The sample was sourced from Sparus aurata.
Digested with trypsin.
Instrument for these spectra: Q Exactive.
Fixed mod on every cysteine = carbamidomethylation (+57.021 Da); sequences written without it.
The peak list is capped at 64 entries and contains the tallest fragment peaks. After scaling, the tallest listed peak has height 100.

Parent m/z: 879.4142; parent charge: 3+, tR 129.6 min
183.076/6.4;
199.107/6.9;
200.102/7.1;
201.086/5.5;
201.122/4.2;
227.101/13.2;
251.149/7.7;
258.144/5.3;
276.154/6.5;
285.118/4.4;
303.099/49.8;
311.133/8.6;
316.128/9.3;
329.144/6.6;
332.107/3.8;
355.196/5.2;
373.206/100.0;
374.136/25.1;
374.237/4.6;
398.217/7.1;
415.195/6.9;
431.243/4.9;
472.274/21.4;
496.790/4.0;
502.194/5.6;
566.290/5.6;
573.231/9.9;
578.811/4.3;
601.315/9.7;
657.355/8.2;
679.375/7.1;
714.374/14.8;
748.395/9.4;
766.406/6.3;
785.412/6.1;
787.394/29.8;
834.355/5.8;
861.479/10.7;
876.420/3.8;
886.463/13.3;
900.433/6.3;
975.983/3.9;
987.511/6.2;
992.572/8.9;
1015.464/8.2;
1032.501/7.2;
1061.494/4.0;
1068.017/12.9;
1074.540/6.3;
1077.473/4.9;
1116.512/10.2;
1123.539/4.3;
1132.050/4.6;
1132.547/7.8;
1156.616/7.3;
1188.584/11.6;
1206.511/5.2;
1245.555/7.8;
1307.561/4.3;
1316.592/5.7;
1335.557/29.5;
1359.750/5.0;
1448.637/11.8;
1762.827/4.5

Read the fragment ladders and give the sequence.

Taking the precursor at m/z 879.4142 with its charge of 3+, we get a neutral mass of 2635.221 Da.

y ladder, starting at 19.018 for water plus a proton, read from the C-terminus:
y2 276.154: +257.136 = possibly A + W, or E + K, or R + T
y3 373.206: +97.052 = P
y4 472.274: +99.068 = V
y5 601.315: +129.041 = E
y6 787.394: +186.079 = W
y7 886.463: +99.069 = V
y8 987.511: +101.048 = T
y9 1074.540: +87.029 = S
y10 1188.584: +114.044 = N
From the end of the y ladder to the whole peptide (MH+): 1447.64 = unidentified residues

b series from the N-terminal end, starting value H+ (1.007):
b(n) 303.099: +302.092 = unidentified residues
b(n) 374.136: +71.037 = A
b(n) 502.194: +128.058 = Q
b(n) 573.231: +71.037 = A
b(n) 1077.473: +504.242 = unidentified residues
b(n) 1206.511: +129.038 = E
b(n) 1335.557: +129.046 = E
b(n) 1448.637: +113.080 = L/I

The steps fix {302.092}AQA{504.242}EELNSTVWEVP{257.136}, where a mass stands for residues that they leave open. L stands for leucine or isoleucine, which have the same mass.

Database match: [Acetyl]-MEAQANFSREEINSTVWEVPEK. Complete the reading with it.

302.092: [Acetyl]-ME, 302.094 by calculation
504.242: NFSR, 504.244 by calculation
257.136: EK, 257.138 by calculation
Calculated mass 2635.222 Da; observed 2635.221 Da.

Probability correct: 99%
Peak assignments:
183.076,internal EA-H2O
199.107,internal PE-CO
200.102,internal AQ
201.086,internal EA
201.122,internal TV
227.101,internal PE
258.144,y2-H2O
276.154,y2
303.099,b2
311.133,internal EAQ-H2O
316.128,internal WE
329.144,internal EAQ
355.196,y3-H2O
373.206,y3
374.136,b3
415.195,internal VWE
472.274,y4
502.194,b4
573.231,b5
601.315,y5
787.394,y6
886.463,y7
987.511,y8
1032.501,y17 2+
1068.017,y18 2+
1074.540,y9
1077.473,b9
1123.539,y19-NH3 2+
1132.050,y19 2+
1132.547,y19 2+ iso1
1188.584,y10
1206.511,b10
1245.555,b21 2+
1307.561,a11
1335.557,b11
1448.637,b12